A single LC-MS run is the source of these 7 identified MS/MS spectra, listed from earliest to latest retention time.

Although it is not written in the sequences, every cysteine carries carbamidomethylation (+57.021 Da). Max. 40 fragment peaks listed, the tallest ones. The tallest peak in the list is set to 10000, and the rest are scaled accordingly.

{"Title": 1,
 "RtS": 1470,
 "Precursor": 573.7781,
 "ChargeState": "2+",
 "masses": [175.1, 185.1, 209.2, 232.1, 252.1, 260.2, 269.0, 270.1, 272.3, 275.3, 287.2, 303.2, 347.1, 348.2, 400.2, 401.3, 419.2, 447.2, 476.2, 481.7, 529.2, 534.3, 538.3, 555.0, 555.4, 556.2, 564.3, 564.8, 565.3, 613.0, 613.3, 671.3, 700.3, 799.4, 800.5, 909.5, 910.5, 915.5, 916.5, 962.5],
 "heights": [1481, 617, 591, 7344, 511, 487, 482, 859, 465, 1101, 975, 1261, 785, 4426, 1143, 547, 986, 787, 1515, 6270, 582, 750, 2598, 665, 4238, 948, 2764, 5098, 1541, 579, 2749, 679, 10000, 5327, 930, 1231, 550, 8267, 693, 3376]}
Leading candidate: ALYVSHEDGR (prob. 0.99)
Protein match: Coronin (AB1Y20_001373, A0AB34KBU8)
Labelled peaks:
175.1 → y1
232.1 → y2
347.1 → y3
476.2 → y4
613.3 → y5
700.3 → y6
799.4 → y7
400.2 → y7++
962.5 → y8
481.7 → y8++
538.3 → y9++
185.1 → b2
348.2 → b3
447.2 → b4
534.3 → b5
671.3 → b6
915.5 → b8
419.2 → a4
564.8 → parent-H2O++
916.5 → b8 isotope

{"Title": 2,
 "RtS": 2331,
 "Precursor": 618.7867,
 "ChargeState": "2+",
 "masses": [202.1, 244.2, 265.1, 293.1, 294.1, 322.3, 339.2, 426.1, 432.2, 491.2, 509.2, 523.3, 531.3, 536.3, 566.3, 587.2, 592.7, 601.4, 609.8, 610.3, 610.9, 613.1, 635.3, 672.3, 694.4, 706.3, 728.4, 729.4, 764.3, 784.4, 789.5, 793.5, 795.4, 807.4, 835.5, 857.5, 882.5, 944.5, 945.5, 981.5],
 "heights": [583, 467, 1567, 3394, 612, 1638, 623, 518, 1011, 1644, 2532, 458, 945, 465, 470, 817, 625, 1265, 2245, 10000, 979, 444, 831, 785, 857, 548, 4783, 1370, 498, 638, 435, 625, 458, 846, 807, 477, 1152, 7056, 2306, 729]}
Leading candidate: YESEPDVNGVK (prob. 0.90)
Protein match: Eukaryotic translation initiation factor 3 subunit G (AB1Y20_009192, A0AB34K1G2)
Labelled peaks:
728.4 → y7
857.5 → y8
944.5 → y9
293.1 → b2
509.2 → b4
491.2 → b4-H2O
265.1 → a2
609.8 → parent-H2O++
729.4 → y7 isotope
945.5 → y9 isotope

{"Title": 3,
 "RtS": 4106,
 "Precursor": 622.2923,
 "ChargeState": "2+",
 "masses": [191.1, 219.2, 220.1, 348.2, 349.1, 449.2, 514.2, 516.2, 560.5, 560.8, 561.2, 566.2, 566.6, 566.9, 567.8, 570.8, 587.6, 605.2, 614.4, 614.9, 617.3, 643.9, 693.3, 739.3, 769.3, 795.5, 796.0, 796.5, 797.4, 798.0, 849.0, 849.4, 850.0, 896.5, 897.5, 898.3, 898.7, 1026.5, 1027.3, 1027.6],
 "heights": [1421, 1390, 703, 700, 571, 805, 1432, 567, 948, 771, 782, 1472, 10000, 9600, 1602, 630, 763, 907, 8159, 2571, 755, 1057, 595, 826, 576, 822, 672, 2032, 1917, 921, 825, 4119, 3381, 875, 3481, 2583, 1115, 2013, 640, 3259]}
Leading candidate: AFETGDFETVK (prob. 0.90)
Protein match: V-type proton ATPase subunit H (AB1Y20_004978, A0AB34J4X6)
Labelled peaks:
795.5 → y7
896.5 → y8
219.2 → b2
348.2 → b3
449.2 → b4
897.5 → b8
191.1 → a2

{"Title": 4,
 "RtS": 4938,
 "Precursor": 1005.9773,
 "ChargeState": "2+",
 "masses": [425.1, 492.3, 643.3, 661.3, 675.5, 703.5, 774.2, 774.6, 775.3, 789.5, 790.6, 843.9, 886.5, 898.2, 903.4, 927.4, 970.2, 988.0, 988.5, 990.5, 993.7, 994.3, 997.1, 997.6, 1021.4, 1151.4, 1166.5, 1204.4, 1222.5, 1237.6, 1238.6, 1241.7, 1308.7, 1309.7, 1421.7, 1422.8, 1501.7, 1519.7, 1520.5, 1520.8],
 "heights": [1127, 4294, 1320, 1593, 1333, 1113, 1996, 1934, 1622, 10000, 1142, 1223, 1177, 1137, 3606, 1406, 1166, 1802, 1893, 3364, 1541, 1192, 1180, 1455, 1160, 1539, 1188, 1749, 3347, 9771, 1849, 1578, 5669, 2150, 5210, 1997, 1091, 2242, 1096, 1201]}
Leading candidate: MESEILASCSNPSIM[+15.9949]VVK (prob. 0.90)
Protein match: Uncharacterized protein (AB1Y20_014066, A0AB34IGW4)
Labelled peaks:
492.3 → y4
789.5 → y7
903.4 → y8
990.5 → y9
1237.6 → y11
1308.7 → y12
1421.7 → y13
703.5 → b6
774.2 → b7
1021.4 → b9
1222.5 → b11
1519.7 → b14
886.5 → y8-NH3
1204.4 → b11-H2O
1501.7 → b14-H2O
997.1 → parent-H2O++
790.6 → y7 isotope
1238.6 → y11 isotope
1309.7 → y12 isotope
1422.8 → y13 isotope

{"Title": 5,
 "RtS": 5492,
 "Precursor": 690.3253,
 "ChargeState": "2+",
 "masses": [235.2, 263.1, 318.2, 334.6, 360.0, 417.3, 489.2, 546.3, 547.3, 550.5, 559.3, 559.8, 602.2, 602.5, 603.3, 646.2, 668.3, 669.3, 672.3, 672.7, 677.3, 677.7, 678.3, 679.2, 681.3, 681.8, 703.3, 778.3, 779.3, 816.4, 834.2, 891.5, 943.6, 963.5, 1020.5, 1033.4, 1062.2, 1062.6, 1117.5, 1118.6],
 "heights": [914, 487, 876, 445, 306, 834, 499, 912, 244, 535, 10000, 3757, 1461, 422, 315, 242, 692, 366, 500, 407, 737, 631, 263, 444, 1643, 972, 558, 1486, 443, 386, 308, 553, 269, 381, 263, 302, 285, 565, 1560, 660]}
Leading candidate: DFPELTMEVNGK (prob. 0.99)
Protein match: H(+)-transporting two-sector ATPase (AB1Y20_014614, A0AB34IDL3)
Labelled peaks:
318.2 → y3
417.3 → y4
546.3 → y5
677.3 → y6
778.3 → y7
891.5 → y8
1020.5 → y9
1117.5 → y10
559.3 → y10++
263.1 → b2
360.0 → b3
489.2 → b4
602.2 → b5
703.3 → b6
834.2 → b7
963.5 → b8
1062.6 → b9
816.4 → b7-H2O
235.2 → a2
681.3 → parent-H2O++
547.3 → y5 isotope
779.3 → y7 isotope
1118.6 → y10 isotope

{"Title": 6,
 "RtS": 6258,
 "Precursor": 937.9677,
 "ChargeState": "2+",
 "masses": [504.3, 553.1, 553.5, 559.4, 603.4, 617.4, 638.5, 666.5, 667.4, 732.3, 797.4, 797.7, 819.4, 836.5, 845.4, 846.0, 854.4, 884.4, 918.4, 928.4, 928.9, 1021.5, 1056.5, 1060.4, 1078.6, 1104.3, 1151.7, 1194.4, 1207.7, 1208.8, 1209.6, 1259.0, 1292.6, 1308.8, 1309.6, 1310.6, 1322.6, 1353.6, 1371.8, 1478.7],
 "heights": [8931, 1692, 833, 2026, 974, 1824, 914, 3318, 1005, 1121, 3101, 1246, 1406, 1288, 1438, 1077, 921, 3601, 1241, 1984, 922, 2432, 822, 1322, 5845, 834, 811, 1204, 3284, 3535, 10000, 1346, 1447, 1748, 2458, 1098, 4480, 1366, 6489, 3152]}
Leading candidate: SPIVGVIMGSDSDLPTMR (prob. 0.99)
Protein match: phosphoribosylaminoimidazole carboxylase (AB1Y20_005182, A0AB34J549)
Labelled peaks:
504.3 → y4
617.4 → y5
732.3 → y6
819.4 → y7
1021.5 → y9
1078.6 → y10
1209.6 → y11
1322.6 → y12
1478.7 → y14
846.0 → y16++
553.5 → b6
666.5 → b7
797.4 → b8
854.4 → b9
1056.5 → b11
1371.8 → b14
1060.4 → y10-H2O
836.5 → b9-H2O
638.5 → a7
928.9 → parent-H2O++
667.4 → b7 isotope

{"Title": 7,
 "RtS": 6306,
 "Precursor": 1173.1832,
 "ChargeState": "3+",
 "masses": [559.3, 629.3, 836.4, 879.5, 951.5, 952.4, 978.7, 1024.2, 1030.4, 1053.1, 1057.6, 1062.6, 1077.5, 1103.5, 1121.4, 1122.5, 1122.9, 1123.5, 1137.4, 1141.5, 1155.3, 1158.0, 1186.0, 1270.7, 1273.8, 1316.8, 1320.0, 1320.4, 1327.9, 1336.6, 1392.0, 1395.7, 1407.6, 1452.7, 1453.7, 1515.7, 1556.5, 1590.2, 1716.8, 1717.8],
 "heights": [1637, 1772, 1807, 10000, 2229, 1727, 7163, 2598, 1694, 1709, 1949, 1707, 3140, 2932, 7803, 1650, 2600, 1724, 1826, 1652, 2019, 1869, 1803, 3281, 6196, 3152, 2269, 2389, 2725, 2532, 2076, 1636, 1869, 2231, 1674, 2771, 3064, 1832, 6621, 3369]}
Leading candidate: CSCEPTESGIGGTASCSMENEPVVVGSFTVLQK (prob. 0.90)
Protein match: Uncharacterized protein (AB1Y20_012483, A0AB34ILI4)
Labelled peaks:
879.5 → y8
978.7 → y9
1077.5 → y10
1273.8 → y12
1327.9 → y26++
951.5 → b8
1121.4 → b10
1336.6 → b13
1407.6 → b14
1122.9 → b21++
1270.7 → b24++
1320.4 → b25++
1103.5 → b10-H2O
836.4 → a7
1392.0 → b27++ or y27++
952.4 → b8 isotope
1122.5 → b10 isotope

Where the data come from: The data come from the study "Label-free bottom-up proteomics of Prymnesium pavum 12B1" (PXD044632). organism=Prymnesium parvum. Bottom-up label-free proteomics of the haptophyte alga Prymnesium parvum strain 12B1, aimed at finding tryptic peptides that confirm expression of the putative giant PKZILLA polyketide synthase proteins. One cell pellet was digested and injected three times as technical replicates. Lyophilized cells lysed in urea/SDS buffer, sonicated, reduced (DTT), alkylated (IAA), trypsin digested; nanoLC C18 (150 mm) 183-min gradient, Orbitrap Fusion positive mode, data-dependent HCD with ion-trap MS2. The sample: strain: 12B1; material: lyophilized cell pellet; extract: tryptic peptides (urea/SDS lysate). Protease: trypsin. Data were collected with CID fragmentation on Orbitrap Fusion. Fragments were measured at unit resolution, so match them within 0.5 m/z.